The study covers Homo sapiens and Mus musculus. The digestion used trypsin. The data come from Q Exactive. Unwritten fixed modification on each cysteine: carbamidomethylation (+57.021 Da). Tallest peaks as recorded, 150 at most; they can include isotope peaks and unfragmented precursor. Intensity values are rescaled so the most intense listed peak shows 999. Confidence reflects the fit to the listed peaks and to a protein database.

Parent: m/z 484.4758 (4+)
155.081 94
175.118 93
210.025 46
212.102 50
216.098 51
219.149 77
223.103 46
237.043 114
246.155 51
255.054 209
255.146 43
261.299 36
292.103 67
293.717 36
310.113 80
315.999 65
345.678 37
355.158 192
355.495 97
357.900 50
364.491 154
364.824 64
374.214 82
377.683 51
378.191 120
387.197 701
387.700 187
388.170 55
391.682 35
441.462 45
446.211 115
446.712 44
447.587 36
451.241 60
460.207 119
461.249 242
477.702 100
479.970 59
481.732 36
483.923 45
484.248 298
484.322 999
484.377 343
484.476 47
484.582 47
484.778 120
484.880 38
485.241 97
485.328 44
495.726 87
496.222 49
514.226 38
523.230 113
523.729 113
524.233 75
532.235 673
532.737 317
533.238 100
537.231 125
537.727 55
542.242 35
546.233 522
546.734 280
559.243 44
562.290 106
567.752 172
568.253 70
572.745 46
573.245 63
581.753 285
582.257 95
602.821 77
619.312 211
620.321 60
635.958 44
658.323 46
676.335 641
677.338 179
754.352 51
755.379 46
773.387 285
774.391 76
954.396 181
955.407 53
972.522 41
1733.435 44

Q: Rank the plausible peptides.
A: GDHSSREQGHAPGGTSQAR
Assignment confidence: 99%

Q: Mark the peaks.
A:
* 155.081 = int. PG
* 175.118 = y1
* 212.102 = int. PGG
* 216.098 = int. SQ
* 246.155 = y2
* 292.103 = b3-H2O
* 310.113 = b3
* 364.491 = b10^3
* 364.824 = b10^3 iso1
* 374.214 = y3
* 378.191 = y8-H2O^2
* 387.197 = y8^2
* 387.700 = y8^2 iso1
* 388.170 = b11^3
* 441.462 = y17^4
* 461.249 = y4
* 477.702 = b9^2
* 479.970 = p-H2O^4
* 484.476 = p^4
* 537.231 = b10-H2O^2
* 546.233 = b10^2
* 546.734 = b10^2 iso1
* 562.290 = y5
* 572.745 = b11-H2O^2
* 573.245 = b11-H2O^2 iso1
* 581.753 = b11^2
* 582.257 = b11^2 iso1
* 619.312 = y6
* 658.323 = y7-H2O
* 676.335 = y7
* 677.338 = y7 iso1
* 755.379 = y8-H2O
* 773.387 = y8
* 774.391 = y8 iso1
* 954.396 = b9
* 955.407 = b9 iso1